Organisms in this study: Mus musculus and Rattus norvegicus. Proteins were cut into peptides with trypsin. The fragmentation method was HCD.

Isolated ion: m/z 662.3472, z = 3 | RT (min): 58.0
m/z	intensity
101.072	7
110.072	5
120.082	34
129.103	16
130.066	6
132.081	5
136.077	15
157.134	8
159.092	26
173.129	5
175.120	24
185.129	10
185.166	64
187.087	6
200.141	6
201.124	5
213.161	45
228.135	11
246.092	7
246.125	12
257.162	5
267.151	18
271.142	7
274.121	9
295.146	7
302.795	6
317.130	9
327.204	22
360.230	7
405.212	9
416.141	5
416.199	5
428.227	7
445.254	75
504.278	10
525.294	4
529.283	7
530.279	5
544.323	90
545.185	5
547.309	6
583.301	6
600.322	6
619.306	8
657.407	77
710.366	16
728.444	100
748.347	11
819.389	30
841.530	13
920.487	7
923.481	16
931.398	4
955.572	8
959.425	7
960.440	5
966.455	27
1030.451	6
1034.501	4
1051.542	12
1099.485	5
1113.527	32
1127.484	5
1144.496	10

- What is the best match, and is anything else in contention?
  VLNMAAEN[Deamidated]DANIAIVGNVR
Estimated probability: 95%

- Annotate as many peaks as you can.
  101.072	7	unknown
110.072	5	unknown
120.082	34	unknown
129.103	16	unknown
130.066	6	unknown
132.081	5	unknown
136.077	15	unknown
157.134	8	internal IA-CO
159.092	26	unknown
173.129	5	unknown
175.120	24	y1
185.129	10	internal IA
185.166	64	a2
187.087	6	unknown
200.141	6	internal LN-CO
201.124	5	unknown
213.161	45	b2
228.135	11	internal LN
246.092	7	internal NM
246.125	12	unknown
257.162	5	y2-NH3
267.151	18	unknown
271.142	7	internal VGN
274.121	9	internal MAA
295.146	7	unknown
302.795	6	unknown
317.130	9	internal NMA
327.204	22	b3
360.230	7	unknown
405.212	9	unknown
416.141	5	internal N[Deamidated]DAN
416.199	5	unknown
428.227	7	y4-NH3
445.254	75	y4
504.278	10	unknown
525.294	4	unknown
529.283	7	b5
530.279	5	unknown
544.323	90	y5
545.185	5	unknown
547.309	6	unknown
583.301	6	unknown
600.322	6	b6
619.306	8	unknown
657.407	77	y6
710.366	16	unknown
728.444	100	y7
748.347	11	unknown
819.389	30	unknown
841.530	13	y8
920.487	7	unknown
923.481	16	unknown
931.398	4	unknown
955.572	8	y9
959.425	7	b9
960.440	5	unknown
966.455	27	unknown
1030.451	6	b10
1034.501	4	unknown
1051.542	12	unknown
1099.485	5	unknown
1113.527	32	unknown
1127.484	5	unknown
1144.496	10	b11

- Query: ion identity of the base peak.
  The peak at m/z 728.444 comes from y7, that is, the last 7 residues (AIVGNVR), charge 1+.